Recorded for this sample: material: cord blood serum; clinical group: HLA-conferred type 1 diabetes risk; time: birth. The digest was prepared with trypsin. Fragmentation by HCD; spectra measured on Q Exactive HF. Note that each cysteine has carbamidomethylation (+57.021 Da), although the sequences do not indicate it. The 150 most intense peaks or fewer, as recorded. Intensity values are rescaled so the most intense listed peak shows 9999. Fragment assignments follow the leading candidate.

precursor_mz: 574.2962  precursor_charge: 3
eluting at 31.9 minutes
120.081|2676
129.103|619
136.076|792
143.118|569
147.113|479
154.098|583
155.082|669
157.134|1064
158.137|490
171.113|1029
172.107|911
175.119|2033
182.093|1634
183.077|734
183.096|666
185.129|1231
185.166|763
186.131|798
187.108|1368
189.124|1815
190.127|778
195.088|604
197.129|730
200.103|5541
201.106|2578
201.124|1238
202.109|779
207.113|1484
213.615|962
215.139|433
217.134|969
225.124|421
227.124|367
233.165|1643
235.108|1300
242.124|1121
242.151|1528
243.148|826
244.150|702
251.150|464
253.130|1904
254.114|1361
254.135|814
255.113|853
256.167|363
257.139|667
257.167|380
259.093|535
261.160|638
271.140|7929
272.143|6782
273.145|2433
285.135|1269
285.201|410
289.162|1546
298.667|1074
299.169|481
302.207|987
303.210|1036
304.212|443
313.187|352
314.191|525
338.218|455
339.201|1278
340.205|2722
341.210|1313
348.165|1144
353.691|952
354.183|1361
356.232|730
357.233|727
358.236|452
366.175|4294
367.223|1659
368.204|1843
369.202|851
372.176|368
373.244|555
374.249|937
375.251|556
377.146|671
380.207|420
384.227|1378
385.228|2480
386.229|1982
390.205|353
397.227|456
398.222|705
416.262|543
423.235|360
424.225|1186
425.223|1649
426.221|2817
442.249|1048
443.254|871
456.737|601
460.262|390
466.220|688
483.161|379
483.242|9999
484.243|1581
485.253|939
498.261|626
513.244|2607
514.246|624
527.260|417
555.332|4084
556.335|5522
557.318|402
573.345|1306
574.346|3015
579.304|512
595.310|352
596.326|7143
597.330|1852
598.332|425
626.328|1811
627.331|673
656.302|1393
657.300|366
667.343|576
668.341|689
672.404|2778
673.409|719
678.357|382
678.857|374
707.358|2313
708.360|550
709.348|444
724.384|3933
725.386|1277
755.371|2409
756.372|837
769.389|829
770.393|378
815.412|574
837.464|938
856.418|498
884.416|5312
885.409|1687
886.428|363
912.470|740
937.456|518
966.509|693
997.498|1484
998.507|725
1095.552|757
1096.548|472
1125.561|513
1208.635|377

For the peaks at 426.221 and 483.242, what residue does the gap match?
For a gap of 57.021, the match is glycine (G), with residue mass 57.021.

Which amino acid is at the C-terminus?
Arginine, i.e. R.

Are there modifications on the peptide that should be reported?
None to report.

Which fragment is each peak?
imm(F) (120.081), LG-CO internal (143.118), LG internal (171.113), y1 (175.119), GH internal (195.088), a2 (201.124), y3(2+) (213.615), FL-CO internal (233.165), y4(2+) (242.124), LQ internal (242.151), LH internal (251.150), HF-CO internal (257.139), EE internal (259.093), FL internal (261.160), HF internal (285.135), y2 (289.162), y5(2+) (298.667), QLG internal (299.169), b3-H2O (348.165), y6-NH3(2+) (354.183), b3 (366.175), LEE internal (372.176), FLE internal (390.205), y3 (426.221), y4-NH3 (466.220), y4 (483.242), y4 13C (484.243), a4 (485.253), y12(3+) (498.261), b4 (513.244), b4 13C (514.246), HFLE internal (527.260), y5-NH3 (579.304), y5 (596.326), y5 13C (597.330), a5 (598.332), b5 (626.328), b5 13C (627.331), y11(2+) (678.357), y11(2+) 13C (678.857), y6-NH3 (707.358), y6-NH3 13C (708.360), y6 (724.384), y6 13C (725.386), b6 (755.371), b6 13C (756.372), y7 (837.464), a7 (856.418), b7 (884.416), y8 (966.509), b8 (997.498), b8 13C (998.507), y9 (1095.552), y9 13C (1096.548), b9 (1125.561), y10 (1208.635)

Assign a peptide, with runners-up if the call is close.
DLHFLEELQLGHNR [firm]